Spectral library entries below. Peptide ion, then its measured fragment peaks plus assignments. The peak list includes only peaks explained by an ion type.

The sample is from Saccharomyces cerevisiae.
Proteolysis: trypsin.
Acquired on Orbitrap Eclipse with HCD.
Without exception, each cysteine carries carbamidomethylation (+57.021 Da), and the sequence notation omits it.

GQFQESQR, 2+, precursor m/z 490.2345
[101.071,4] [immonium Q]
[120.081,22] [immonium F]
[158.092,5] [a2]
[169.061,33] [b2-NH3]
[175.119,21] [y1]
[186.088,49] [b2]
[216.098,4] [int. SQ]
[276.135,12] [int. QF]
[286.152,4] [y2-NH3]
[303.178,7] [y2]
[315.154,5] [y5-H2O^2]
[333.156,5] [b3]
[373.183,4] [y3-NH3]
[389.180,4] [y6-NH3^2]
[390.210,37] [y3]
[452.717,4] [y7-H2O^2]
[501.243,6] [y4-H2O]
[519.253,52] [y4]
[629.302,6] [y5-H2O]
[630.285,20] [y5-NH3]
[647.311,51] [y5]
[777.354,5] [y6-NH3]
[794.379,100] [y6]
Reliability: 0.99

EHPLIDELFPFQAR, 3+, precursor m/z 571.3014
[175.120,7] [y1]
[183.150,3] [int. PL-CO]
[211.145,4] [int. PL]
[245.077,3] [int. DE]
[267.109,5] [b2]
[309.672,25] [y5^2]
[373.189,3] [int. PFQ]
[374.215,7] [y3]
[383.207,5] [y6^2]
[439.257,5] [int. PLID]
[477.246,5] [b4]
[521.284,16] [y4]
[568.299,8] [int. PLIDE]
[590.331,7] [b5]
[601.313,4] [y5-NH3]
[618.337,100] [y5]
[681.383,3] [int. PLIDEL]
[687.347,3] [b6-H2O]
[705.359,7] [b6]
[765.405,15] [y6]
[806.406,3] [a7]
[816.390,7] [b7-H2O]
[834.400,32] [b7]
[919.490,6] [a8]
[929.474,3] [b8-H2O]
[947.484,22] [b8]
Reliability: 0.99

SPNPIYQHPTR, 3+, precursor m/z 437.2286
[136.076,41] [immonium Y]
[157.097,29] [a2]
[158.093,18] [y1-NH3]
[167.082,27] [b2-H2O]
[175.120,100] [y1]
[185.093,19] [b2]
[373.220,75] [y3]
[506.273,36] [y8^2]
[510.279,41] [y4]
[638.338,27] [y5]
[801.402,100] [y6]
[914.487,21] [y7]
Reliability: 0.99